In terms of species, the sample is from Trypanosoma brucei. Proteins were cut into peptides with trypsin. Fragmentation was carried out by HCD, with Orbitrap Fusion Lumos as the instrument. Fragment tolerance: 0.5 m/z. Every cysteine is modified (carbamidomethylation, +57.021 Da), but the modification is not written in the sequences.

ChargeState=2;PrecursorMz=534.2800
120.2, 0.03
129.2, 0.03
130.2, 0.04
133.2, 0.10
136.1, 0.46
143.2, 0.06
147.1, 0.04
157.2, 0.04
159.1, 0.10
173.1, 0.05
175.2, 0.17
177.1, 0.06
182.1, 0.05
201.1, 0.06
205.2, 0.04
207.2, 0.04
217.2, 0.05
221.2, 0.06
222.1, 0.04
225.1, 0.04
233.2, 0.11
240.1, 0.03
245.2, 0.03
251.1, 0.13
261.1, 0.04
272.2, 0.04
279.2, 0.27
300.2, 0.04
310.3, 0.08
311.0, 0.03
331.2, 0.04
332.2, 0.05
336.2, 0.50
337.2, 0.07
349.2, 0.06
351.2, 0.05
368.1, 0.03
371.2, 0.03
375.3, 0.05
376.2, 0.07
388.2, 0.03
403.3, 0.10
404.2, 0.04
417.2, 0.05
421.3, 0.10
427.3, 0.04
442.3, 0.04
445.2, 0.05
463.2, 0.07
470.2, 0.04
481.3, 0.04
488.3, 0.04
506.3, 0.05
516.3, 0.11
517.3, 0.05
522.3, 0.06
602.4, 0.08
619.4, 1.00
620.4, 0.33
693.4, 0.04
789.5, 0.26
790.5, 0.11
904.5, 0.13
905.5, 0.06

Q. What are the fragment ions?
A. imm. F = 120.2, y1-H2O = 157.2, y1 = 175.2, a2 = 251.1, b2-H2O = 261.1, b2 = 279.2, y5++ = 310.3, b3 = 336.2, y3 = 375.3, a4 = 421.3, y4 = 522.3, y5-NH3 = 602.4, y5 = 619.4, y5 iso1 = 620.4, b6 = 693.4, y7 = 789.5, y7 iso1 = 790.5, y8 = 904.5, y8 iso1 = 905.5

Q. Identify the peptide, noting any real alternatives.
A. YDGLPFSIR, probability 0.99

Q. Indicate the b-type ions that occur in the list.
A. b2, b3 and b6.

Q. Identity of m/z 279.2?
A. Peak m/z 279.2 -> b2: the first 2 residues (YD), charge 1+.